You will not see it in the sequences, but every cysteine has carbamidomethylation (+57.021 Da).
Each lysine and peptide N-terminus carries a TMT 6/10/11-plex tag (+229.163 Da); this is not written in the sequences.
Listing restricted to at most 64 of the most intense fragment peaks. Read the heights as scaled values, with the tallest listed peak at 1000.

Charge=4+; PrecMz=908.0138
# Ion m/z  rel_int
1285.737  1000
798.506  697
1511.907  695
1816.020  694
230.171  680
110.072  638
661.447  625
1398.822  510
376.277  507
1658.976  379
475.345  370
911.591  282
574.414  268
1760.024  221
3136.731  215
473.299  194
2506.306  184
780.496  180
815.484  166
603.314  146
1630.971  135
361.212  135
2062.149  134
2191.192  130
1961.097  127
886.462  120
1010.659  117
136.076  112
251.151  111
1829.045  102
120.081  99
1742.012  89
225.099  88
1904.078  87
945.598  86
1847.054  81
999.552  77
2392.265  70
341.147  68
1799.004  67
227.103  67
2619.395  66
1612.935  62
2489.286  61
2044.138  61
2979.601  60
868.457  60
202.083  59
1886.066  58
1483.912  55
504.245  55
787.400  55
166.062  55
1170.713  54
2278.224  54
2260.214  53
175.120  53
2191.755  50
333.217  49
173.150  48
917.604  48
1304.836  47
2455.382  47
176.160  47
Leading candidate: MIGGKPQDIIFTSGGTESNNLVIHSVVK - confident, 99%
PTMs: only the fixed ones; Theoretical neutral mass: 3628.0267 Da; Error: -0.2 ppm; Explained intensity: 81%; Bonds covered: 23 of 27; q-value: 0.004; Source protein: Selenocysteine lyase (SCLY, Q96I15); Position in protein: 85-112; Neutral mass: 3628.026 Da
Identified fragments: 110.072 [H immonium], 120.081 [F immonium], 202.083 [internal SN], 225.099 [internal HS], 230.171 [whole tag], 251.151 [internal IH], 333.217 [a1+], 341.147 [internal PQD], 361.212 [b1+], 376.277 [y1+], 473.299 [b5++], 475.345 [y2+], 574.414 [y3+], 661.447 [y4+], 780.496 [y5-H2O+], 798.506 [y5+], 911.591 [y6+], 917.604 [a5+], 945.598 [b5+], 1010.659 [y7+], 1170.713 [b7+], 1285.737 [b8+], 1398.822 [b9+], 1483.912 [a10+], 1511.907 [b10+], 1630.971 [a11+], 1658.976 [b11+], 1742.012 [b12-H2O+], 1760.024 [b12+], 1829.045 [b13-H2O+], 1847.054 [b13+], 1886.066 [b14-H2O+], 1904.078 [b14+], 1961.097 [b15+], 2044.138 [b16-H2O+], 2062.149 [b16+], 2191.192 [b17+], 2260.214 [b18-H2O+], 2278.224 [b18+], 2392.265 [b19+], 2489.286 [b20-NH3+], 2506.306 [b20+], 2619.395 [b21+]

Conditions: Taxonomy: Homo sapiens. The sample: strain: iPSC line with NKX2-1 GFP and SFTPC tdTomato reporters; material: iPSC-derived alveolar epithelial type 2 cells; genotype: doxycycline-inducible KRAS G12D in AAVS1; extract: whole proteome; tmt mix: doxycycline vs vehicle. Digested with trypsin. The peptides were measured on Q Exactive HF-X. The software merged each recognised isotope cluster into one peak at charge 1.